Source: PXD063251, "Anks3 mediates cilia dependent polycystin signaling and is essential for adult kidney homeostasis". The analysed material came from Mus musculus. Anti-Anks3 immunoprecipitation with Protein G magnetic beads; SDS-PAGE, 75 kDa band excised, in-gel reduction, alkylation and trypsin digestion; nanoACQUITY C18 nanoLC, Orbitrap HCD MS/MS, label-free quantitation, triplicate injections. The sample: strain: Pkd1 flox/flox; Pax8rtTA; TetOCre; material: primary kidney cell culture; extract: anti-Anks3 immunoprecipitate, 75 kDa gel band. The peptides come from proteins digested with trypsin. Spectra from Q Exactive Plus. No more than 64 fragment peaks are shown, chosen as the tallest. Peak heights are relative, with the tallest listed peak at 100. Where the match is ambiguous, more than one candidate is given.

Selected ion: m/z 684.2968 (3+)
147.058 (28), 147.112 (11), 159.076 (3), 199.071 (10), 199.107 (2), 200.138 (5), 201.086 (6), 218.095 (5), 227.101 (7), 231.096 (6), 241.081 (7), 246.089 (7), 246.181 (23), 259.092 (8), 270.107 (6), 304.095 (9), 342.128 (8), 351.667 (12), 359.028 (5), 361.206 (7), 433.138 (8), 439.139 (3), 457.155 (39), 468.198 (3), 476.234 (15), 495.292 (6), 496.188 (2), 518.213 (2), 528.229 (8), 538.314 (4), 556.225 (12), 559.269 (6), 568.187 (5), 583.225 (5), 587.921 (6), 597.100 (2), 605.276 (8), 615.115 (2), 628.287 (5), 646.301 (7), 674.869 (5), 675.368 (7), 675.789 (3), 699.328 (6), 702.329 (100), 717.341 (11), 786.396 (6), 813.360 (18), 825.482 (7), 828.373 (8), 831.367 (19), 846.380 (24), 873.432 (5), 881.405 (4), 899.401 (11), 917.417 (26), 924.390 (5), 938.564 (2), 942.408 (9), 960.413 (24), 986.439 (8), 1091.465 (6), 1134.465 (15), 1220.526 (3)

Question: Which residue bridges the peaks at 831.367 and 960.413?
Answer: The gap comes to 129.046. The residue that fits is glutamate (E), residue mass 129.043.

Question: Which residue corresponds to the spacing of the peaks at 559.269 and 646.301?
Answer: Spacing 87.032 -> serine (S), residue mass 87.032.

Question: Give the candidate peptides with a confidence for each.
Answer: AKTEESAEAC(pam)EEPEDDVK, probability 90%

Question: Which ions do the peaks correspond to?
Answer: {"y(6)": 702.329, "PEDD internal": 457.155, "b(9)": 917.417, "y(8)": 960.413, "b(8)": 846.380, "y(2)": 246.181, "y(7)": 831.367, "y(7)-H2O": 813.360, "y(4)": 476.234, "y(9)": 1134.465, "y(6)++": 351.667, "PEDDV internal": 556.225, "y(1)": 147.112, "b(7)": 717.341, "b(9)-H2O": 899.401, "y(8)-H2O": 942.408, "C(pam)E internal": 304.095, "PED internal": 342.128, "C(pam)EE internal": 433.138, "EE internal": 259.092, "y(5)": 605.276, "b(8)-H2O": 828.373, "EE-H2O internal": 241.081, "b(6)": 646.301, "EP internal": 227.101, "AC(pam) internal": 246.089, "y(3)": 361.206, "b(5)": 559.269, "TE internal": 231.096, "AE internal": 201.086, "b(7)-H2O": 699.328, "b(10)": 1091.465, "AC(pam)-CO internal": 218.095, "b(2)": 200.138, "b(6)-H2O": 628.287, "SA internal": 159.076, "EP-CO internal": 199.107}

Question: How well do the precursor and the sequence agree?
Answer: The error is +0.1 ppm relative to the theoretical m/z of 684.2968.